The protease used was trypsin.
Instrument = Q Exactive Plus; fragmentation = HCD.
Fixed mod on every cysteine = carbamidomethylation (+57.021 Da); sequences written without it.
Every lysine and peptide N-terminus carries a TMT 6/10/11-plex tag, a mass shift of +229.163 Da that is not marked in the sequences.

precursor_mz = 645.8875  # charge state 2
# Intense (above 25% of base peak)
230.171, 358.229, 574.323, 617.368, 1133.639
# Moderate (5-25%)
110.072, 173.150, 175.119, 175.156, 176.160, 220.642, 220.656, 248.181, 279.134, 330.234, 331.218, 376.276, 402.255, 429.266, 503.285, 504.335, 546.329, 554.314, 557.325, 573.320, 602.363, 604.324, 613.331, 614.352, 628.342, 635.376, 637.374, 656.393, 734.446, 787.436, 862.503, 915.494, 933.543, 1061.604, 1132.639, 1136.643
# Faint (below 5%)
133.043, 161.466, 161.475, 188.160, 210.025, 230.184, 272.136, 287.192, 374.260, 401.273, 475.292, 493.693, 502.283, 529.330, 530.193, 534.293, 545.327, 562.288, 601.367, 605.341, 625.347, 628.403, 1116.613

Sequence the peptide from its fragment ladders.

With a charge of 2+, the precursor at m/z 645.8875 amounts to 1289.760 Da as a neutral molecule.

Starting from water plus a proton (19.018), the y series reads from the C-terminus:
y1 376.276: +357.258 = K(+229.16)
y2 504.335: +128.059 = Q
y3 635.376: +131.041 = M
y4 734.446: +99.070 = V
y5 862.503: +128.057 = Q
y6 933.543: +71.040 = A
Gap between the last y ion and the whole peptide (MH+): 357.22 = Q with the terminal +229.16

b series, N-terminal end first, starting from the mass of a proton (1.007):
b1 358.229: +357.222 = Q with the terminal +229.16
b2 429.266: +71.037 = A
b3 557.325: +128.059 = Q
b4 656.393: +99.068 = V
b5 787.436: +131.043 = M
b6 915.494: +128.058 = Q
From the last b ion up to MH+ less water: 357.26 = K(+229.16)

Spectrum assigned to QAQVMQK (calc. 1289.753 Da).

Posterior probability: 0.99
Peak labels: 230.171 = whole tag | 330.234 = a1 | 358.229 = b1 | 376.276 = y1 | 401.273 = a2 | 429.266 = b2 | 504.335 = y2 | 529.330 = a3 | 557.325 = b3 | 617.368 = y3-18 | 628.403 = a4 | 635.376 = y3 | 637.374 = parent-17^2 | 656.393 = b4 | 734.446 = y4 | 787.436 = b5 | 862.503 = y5 | 915.494 = b6 | 933.543 = y6